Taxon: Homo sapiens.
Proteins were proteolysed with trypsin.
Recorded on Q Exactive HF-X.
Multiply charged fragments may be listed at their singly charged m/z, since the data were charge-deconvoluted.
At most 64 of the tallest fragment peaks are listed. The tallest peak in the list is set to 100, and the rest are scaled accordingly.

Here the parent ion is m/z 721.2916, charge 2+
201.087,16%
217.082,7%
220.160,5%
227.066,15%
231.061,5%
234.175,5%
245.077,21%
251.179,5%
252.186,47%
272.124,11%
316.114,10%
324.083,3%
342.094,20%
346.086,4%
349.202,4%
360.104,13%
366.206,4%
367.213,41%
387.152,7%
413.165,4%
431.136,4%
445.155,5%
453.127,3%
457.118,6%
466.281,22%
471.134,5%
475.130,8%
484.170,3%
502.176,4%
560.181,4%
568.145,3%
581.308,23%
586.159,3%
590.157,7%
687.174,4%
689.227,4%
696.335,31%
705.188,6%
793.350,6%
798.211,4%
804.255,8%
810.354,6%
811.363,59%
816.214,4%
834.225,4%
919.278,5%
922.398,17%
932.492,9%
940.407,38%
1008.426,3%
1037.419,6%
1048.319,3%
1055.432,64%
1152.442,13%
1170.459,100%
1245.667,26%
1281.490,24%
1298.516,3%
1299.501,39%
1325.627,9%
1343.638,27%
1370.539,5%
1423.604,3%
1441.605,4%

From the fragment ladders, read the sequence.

With m/z 721.2916 and charge 2+, the precursor has a neutral mass of 1440.569 Da.

y series from the C-terminal end, starting value H2O + H+ (19.018):
y? 252.186: +233.168 = a gap, not read here
y? 367.213: +115.027 = D
y? 466.281: +99.068 = V
y? 581.308: +115.027 = D
y? 696.335: +115.027 = D
y? 811.363: +115.028 = D
y? 940.407: +129.044 = E
y? 1055.432: +115.025 = D
y? 1170.459: +115.027 = D
y? 1299.501: +129.042 = E
y? 1370.539: +71.038 = A
From the last y ion to the intact peptide (MH+): 71.04 = A

Series: b; read from: N-terminus; start: a proton (1.007):
b? 272.124: +271.117 = possibly D + R (order not shown)
b? 387.152: +115.028 = D
b? 502.176: +115.024 = D

Reading, N- to C-terminus: AAEDDEDDDVD<gap 233.168> (unresolved stretches are given as masses).

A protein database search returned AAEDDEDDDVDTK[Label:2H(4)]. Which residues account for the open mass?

- TK[Label:2H(4)]: calculated 233.168, observed 233.168
Peptide mass: 1440.568 Da (calculated).

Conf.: near certain, 99%
Identified fragments: 201.087 -> AE internal, 217.082 -> DT internal, 227.066 -> ED-H2O internal, 231.061 -> DD internal, 234.175 -> y2-H2O, 245.077 -> ED internal, 252.186 -> y2, 272.124 -> b3, 316.114 -> AED internal, 342.094 -> EDD-H2O internal, 346.086 -> DDD internal, 349.202 -> y3-H2O, 360.104 -> EDD internal, 367.213 -> y3, 387.152 -> b4, 445.155 -> DDDV internal, 466.281 -> y4, 475.130 -> DDED internal, 484.170 -> b5-H2O, 502.176 -> b5, 581.308 -> y5, 696.335 -> y6, 793.350 -> y7-H2O, 811.363 -> y7, 922.398 -> y8-H2O, 940.407 -> y8, 1037.419 -> y9-H2O, 1055.432 -> y9, 1152.442 -> y10-H2O, 1170.459 -> y10, 1281.490 -> y11-H2O, 1299.501 -> y11, 1370.539 -> y12